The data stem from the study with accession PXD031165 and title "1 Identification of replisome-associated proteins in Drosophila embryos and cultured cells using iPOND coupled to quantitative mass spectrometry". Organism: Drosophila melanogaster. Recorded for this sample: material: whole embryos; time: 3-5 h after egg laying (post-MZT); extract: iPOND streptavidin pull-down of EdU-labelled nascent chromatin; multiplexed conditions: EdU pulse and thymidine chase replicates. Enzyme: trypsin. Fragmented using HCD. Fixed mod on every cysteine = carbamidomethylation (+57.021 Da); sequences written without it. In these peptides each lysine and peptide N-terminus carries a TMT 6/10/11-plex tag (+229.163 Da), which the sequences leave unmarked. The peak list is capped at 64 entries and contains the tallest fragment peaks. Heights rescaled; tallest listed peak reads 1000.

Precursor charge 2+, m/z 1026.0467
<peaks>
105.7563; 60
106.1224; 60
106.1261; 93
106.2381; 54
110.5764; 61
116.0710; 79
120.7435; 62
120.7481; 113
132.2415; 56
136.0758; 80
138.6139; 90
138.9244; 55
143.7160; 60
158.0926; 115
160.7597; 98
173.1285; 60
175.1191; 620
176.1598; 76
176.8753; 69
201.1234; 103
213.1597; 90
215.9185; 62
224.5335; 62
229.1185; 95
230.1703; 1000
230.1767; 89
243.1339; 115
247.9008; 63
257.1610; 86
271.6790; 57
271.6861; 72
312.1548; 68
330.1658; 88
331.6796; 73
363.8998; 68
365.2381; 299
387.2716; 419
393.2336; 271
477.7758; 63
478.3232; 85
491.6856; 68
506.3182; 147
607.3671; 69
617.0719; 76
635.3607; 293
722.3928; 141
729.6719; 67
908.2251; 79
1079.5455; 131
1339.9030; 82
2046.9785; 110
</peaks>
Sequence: YLESLEDQSGVVDLVR
Probability: 90%
Modifications: only the fixed ones | Precursor error: +0.1 ppm | Share of listed intensity explained: 68% | Bonds covered: 7 of 15 | Precursor neutral mass: 2050.079 Da | Stretches of unproven order: L5-D7, Q8-D13, L14-V15
Assigned peaks: 230.1703 = tag ion | 175.1191 = y1 | 387.2716 = y3 | 365.2381 = a1 | 635.3607 = b3 | 393.2336 = b1 | 506.3182 = b2 | 722.3928 = b4 | 1079.5455 = b7 | 243.1339 = int LE | 158.0926 = y1-NH3 | 201.1234 = int SL | 229.1185 = int DL | 213.1597 = int LV | 330.1658 = int LES | 257.1610 = y2-NH3 | 478.3232 = a2 | 136.0758 = Imm-Y | 607.3671 = a3 | 312.1548 = int LES-H2O | 477.7758 = y9-H2O(2+) | 173.1285 = int SL-CO